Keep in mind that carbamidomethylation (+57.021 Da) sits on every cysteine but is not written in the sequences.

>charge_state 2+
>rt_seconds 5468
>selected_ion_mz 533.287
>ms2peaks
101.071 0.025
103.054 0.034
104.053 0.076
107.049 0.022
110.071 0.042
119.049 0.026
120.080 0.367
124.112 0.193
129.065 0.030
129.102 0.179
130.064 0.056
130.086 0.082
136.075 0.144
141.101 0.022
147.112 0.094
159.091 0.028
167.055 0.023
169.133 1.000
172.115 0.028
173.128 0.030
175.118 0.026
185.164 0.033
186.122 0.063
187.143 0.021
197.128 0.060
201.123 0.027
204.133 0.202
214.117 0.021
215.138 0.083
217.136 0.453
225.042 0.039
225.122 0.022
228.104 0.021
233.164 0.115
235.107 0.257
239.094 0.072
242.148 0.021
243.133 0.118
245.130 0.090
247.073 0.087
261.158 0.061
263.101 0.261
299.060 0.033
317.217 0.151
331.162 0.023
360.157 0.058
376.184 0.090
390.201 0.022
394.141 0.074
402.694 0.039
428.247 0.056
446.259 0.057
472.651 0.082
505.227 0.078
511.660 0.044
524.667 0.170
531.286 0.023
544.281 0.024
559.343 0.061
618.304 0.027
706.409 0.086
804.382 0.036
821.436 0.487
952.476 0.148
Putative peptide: LMDFLEIGK
Est. probability: 0.99
Formula: C49H80N10O14S
Intensity explained: 46%
Observed mass: 1064.559 Da
Peaks accounted for: 821.436 is y7, 217.136 is a2, 120.080 is immonium F, 204.133 is y2, 129.102 is y1-H2O, 317.217 is y3, 952.476 is y8, 147.112 is y1, 245.130 is b2, 376.184 is internal-DFL, 706.409 is y6, 130.086 is y1-NH3, 505.227 is internal-DFLE, 104.053 is immonium M, 394.141 is internal-MDF, 186.122 is y2-H2O, 559.343 is y5, 360.157 is b3, 446.259 is y4, 428.247 is y4-H2O, 390.201 is internal-FLE

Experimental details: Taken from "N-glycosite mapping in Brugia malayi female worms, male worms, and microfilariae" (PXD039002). In terms of species, the sample is from Brugia malayi. Recorded for this sample: material: microfilariae; time: microfilariae; treatment: PNGase F deglycosylation in 18O water; extract: total tryptic peptides (no enrichment). The protease here was trypsin. Acquisition details: instrument Q Exactive, fragmentation HCD.